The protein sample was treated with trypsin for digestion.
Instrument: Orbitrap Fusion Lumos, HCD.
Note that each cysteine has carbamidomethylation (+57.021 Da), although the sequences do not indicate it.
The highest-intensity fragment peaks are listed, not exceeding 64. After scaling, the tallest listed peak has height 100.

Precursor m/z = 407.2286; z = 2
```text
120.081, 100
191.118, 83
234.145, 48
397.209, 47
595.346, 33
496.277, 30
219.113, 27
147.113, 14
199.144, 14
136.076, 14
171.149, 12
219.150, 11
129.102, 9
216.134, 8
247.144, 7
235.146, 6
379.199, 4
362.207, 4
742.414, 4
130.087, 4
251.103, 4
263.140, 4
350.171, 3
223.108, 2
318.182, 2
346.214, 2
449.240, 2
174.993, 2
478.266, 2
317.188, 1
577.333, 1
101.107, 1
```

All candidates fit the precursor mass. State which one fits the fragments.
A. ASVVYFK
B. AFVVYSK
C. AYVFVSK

Answer B: AFVVYSK.

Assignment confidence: 99%
Ion assignments:
101.107,Imm-K
120.081,Imm-F
129.102,y1-H2O+
130.087,y1-NH3+
136.076,Imm-Y
147.113,y1+
171.149,VV-CO internal
191.118,a2+
199.144,VV internal
216.134,y2-H2O+
219.113,b2+
219.150,FV-CO internal
223.108,YS-CO internal
234.145,y2+
235.146,VY-CO internal
247.144,FV internal
251.103,YS internal
263.140,VY internal
318.182,b3+
346.214,FVV internal
350.171,VYS internal
362.207,VVY internal
379.199,y3-H2O+
397.209,y3+
449.240,VVYS internal
478.266,y4-H2O+
496.277,y4+
577.333,y5-H2O+
595.346,y5+
742.414,y6+